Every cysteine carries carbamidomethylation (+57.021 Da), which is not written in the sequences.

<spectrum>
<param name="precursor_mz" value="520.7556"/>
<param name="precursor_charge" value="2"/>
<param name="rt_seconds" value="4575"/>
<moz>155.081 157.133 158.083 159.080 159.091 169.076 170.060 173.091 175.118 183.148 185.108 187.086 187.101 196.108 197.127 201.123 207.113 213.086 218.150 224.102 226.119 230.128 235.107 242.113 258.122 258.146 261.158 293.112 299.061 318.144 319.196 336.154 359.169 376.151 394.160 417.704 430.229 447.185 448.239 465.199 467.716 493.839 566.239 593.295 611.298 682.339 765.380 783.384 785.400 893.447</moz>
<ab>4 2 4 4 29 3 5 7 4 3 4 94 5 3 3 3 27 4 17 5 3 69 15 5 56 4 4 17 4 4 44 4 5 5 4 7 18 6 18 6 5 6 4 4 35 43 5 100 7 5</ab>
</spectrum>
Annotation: y2 +AK at 218.150, y3 +T at 319.196, y4 +E at 448.239, y5 +Y at 611.298, y6 +A at 682.339, y7 +T at 783.384, b2 +AW at 258.122, b3 +T at 359.169, y2-NH3 at 201.123, y4-H2O at 430.229, y5-H2O at 593.295, y7-H2O at 765.380, a2 at 230.128, internal TA-H2O at 155.081, internal TA at 173.091, internal AY-CO at 207.113, internal AY at 235.107, internal YE at 293.112, internal TAY-H2O at 318.144, internal TAY at 336.154, internal YET-H2O at 376.151, internal YET at 394.160, internal TAYE at 465.199, Imm-W at 159.091
Leading candidate: AWTAYETAK (confident, 99%)
Mods: none; Formula: C48H69N11O15; Theoretical neutral mass: 1039.4975 Da; Error: -0.8 ppm; Intensity explained: 73%; Bond coverage: 6 of 8; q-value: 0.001; Neutral mass: 1039.497 Da

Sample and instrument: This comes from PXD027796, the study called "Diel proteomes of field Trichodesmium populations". Field populations of the nitrogen-fixing cyanobacterium Trichodesmium were sampled over a diel cycle in the subtropical Atlantic to follow day-night oscillations of the proteome. Colonies were collected in biological triplicate at several time points, and the study asks how photosynthesis and nitrogen fixation can occur together during the day. Conditions of this sample: organism: Trichodesmium; material: colonies of mixed morphology; setting: open ocean surface, subtropical Atlantic; extract: SDS protein extract, tryptic digest. The sample was digested using trypsin. Recorded on Q Exactive HF.